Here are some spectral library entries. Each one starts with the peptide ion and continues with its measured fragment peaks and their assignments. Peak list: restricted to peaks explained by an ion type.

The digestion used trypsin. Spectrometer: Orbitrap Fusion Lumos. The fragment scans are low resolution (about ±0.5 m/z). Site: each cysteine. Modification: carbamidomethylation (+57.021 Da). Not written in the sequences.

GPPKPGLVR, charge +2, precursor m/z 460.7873
<peak mz="127.1" i="500"/> "a2"
<peak mz="155.1" i="300"/> "b2"
<peak mz="175.2" i="104"/> "y1"
<peak mz="234.2" i="20"/> "b3-H2O"
<peak mz="252.1" i="48"/> "b3"
<peak mz="380.3" i="17"/> "b4"
<peak mz="383.8" i="24"/> "y7(2+)"
<peak mz="387.2" i="20"/> "y3"
<peak mz="432.3" i="83"/> "y8(2+)"
<peak mz="452.0" i="147"/> "p-H2O(2+)"
<peak mz="524.3" i="57"/> "y5-NH3"
<peak mz="541.3" i="663"/> "y5"
<peak mz="542.2" i="29"/> "y5 13C"
<peak mz="669.4" i="89"/> "y6"
<peak mz="749.4" i="42"/> "y7-NH3"
<peak mz="766.5" i="1000"/> "y7"
<peak mz="767.4" i="26"/> "y7 13C"
ID confidence: firm, 99%

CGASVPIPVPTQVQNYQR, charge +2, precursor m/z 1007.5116
<peak mz="133.1" i="162"/> "a1"
<peak mz="175.1" i="98"/> "y1"
<peak mz="218.1" i="368"/> "b2"
<peak mz="289.1" i="700"/> "b3"
<peak mz="358.2" i="1000"/> "b4-H2O"
<peak mz="359.2" i="292"/> "b4-H2O 13C"
<peak mz="376.1" i="349"/> "b4"
<peak mz="447.2" i="174"/> "a5"
<peak mz="457.2" i="182"/> "b5-H2O"
<peak mz="554.2" i="119"/> "b6-H2O"
<peak mz="567.3" i="120"/> "y9(2+)"
<peak mz="580.1" i="94"/> "y4"
<peak mz="708.2" i="117"/> "y5"
<peak mz="709.3" i="36"/> "y5 13C"
<peak mz="807.3" i="84"/> "y6"
<peak mz="808.3" i="45"/> "y6 13C"
<peak mz="935.6" i="57"/> "y7"
<peak mz="936.4" i="33"/> "y7 13C"
<peak mz="1329.6" i="41"/> "y11"
<peak mz="1539.9" i="103"/> "y13"
ID confidence: firm, 99%

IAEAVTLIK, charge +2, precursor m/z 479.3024
<peak mz="129.1" i="113"/> "y1-H2O"
<peak mz="147.1" i="239"/> "y1"
<peak mz="157.1" i="994"/> "a2"
<peak mz="185.1" i="699"/> "b2"
<peak mz="243.2" i="28"/> "y2-NH3"
<peak mz="260.2" i="236"/> "y2"
<peak mz="286.2" i="56"/> "a3"
<peak mz="296.2" i="109"/> "b3-H2O"
<peak mz="314.2" i="157"/> "b3"
<peak mz="367.2" i="115"/> "b4-H2O"
<peak mz="373.3" i="265"/> "y3"
<peak mz="385.2" i="187"/> "b4"
<peak mz="474.3" i="392"/> "y4"
<peak mz="567.3" i="201"/> "b6-H2O"
<peak mz="573.3" i="206"/> "y5"
<peak mz="585.4" i="216"/> "b6"
<peak mz="626.4" i="46"/> "y6-H2O"
<peak mz="627.4" i="56"/> "y6-NH3"
<peak mz="644.4" i="472"/> "y6"
<peak mz="680.4" i="26"/> "b7-H2O"
<peak mz="773.5" i="906"/> "y7"
<peak mz="774.6" i="18"/> "y7 13C"
<peak mz="826.5" i="44"/> "y8-H2O"
<peak mz="844.4" i="1000"/> "y8"
<peak mz="845.5" i="28"/> "y8 13C"
ID confidence: firm, 99%